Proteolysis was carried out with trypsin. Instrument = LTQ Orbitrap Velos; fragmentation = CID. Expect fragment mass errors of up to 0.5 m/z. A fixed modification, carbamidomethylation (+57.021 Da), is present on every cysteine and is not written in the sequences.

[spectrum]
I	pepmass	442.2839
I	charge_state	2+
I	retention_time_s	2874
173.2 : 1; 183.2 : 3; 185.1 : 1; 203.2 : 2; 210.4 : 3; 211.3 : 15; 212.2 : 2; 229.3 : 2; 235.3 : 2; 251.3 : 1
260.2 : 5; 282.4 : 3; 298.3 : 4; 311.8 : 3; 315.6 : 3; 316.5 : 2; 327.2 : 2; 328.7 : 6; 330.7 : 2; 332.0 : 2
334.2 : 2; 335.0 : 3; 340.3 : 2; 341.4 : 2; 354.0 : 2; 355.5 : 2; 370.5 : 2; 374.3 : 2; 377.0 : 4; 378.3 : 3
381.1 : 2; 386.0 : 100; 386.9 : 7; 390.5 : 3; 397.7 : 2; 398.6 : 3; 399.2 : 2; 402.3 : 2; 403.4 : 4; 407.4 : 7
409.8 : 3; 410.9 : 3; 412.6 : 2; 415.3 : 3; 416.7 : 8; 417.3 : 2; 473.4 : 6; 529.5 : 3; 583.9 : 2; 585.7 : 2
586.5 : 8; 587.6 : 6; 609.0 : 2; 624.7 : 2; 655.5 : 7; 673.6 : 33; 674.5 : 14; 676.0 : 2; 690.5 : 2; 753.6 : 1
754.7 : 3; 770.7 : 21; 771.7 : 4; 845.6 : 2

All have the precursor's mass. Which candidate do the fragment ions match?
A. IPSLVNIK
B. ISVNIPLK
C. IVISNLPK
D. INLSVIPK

Select A (IPSLVNIK).

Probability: 0.99
Annotation: 183.2: a2; 211.3: b2; 260.2: y2; 298.3: b3; 386.0: y7²⁺; 473.4: y4; 586.5: y5; 624.7: b6; 655.5: y6-H2O; 673.6: y6; 674.5: y6 13C; 770.7: y7; 771.7: y7 13C